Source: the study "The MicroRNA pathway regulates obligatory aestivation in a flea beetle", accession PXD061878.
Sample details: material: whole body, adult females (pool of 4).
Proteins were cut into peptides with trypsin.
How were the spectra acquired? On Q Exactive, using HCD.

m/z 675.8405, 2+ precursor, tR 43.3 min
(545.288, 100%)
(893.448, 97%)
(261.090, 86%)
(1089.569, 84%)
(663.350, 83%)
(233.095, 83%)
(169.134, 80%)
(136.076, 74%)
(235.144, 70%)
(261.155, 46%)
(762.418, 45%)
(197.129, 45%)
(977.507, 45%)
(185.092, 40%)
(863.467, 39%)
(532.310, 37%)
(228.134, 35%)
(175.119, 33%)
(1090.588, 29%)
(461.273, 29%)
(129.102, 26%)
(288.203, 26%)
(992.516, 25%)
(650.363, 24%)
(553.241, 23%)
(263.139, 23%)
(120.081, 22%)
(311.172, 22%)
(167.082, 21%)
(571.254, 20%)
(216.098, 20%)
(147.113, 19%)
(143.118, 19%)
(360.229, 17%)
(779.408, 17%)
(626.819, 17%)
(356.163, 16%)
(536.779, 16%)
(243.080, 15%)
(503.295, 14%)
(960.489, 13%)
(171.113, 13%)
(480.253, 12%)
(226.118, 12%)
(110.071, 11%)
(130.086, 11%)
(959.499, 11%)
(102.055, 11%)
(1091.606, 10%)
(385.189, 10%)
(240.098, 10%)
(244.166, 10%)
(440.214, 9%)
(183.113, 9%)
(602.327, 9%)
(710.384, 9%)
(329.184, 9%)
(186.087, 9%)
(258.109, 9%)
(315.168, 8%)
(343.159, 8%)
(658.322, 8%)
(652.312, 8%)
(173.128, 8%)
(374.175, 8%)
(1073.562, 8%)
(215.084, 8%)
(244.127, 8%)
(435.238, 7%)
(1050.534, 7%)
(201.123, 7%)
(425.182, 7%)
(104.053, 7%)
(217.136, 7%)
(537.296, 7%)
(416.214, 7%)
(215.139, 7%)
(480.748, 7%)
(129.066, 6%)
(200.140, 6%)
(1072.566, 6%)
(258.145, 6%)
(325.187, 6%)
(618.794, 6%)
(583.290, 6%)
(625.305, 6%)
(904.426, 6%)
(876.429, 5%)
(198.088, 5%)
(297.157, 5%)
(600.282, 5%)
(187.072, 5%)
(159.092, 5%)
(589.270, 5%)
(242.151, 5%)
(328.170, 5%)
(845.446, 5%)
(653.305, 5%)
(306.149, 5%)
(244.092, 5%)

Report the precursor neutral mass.
Subtract 1.00728 from the m/z and multiply the result by 2: 1349.666 Da.

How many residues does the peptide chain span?
Length: 12 residues.

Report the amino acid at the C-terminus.
Lysine, symbol K.

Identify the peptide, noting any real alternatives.
EMLNTVMATVNK
Match probability: 99%

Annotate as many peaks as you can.
102.06 a1
104.05 Imm-M
129.10 y1-H2O
130.09 y1-NH3
147.11 y1
233.10 a2
243.08 b2-H2O
244.13 y2-NH3
261.09 b2
261.16 y2
297.16 internal-NTV-H2O
311.17 internal-LNT-H2O
315.17 internal-NTV
329.18 internal-LNT
356.16 b3-H2O
374.18 b3
461.27 y4
480.25 y9-H2O^2+
480.75 y9-NH3^2+
532.31 y5
571.25 b5-H2O
589.27 b5
663.35 y6
762.42 y7
863.47 y8
959.50 y9-H2O
960.49 y9-NH3
977.51 y9
1073.56 y10-NH3
1090.59 y10

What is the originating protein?
Tubulin alpha chain (PSYICH_LOCUS1692, A0A9P0G739), residues 109 to 120.

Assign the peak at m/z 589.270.
Assignment for m/z 589.270: b5, i.e. the first 5 residues (EMLNT), charge 1+.

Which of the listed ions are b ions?
b2, b3 and b5.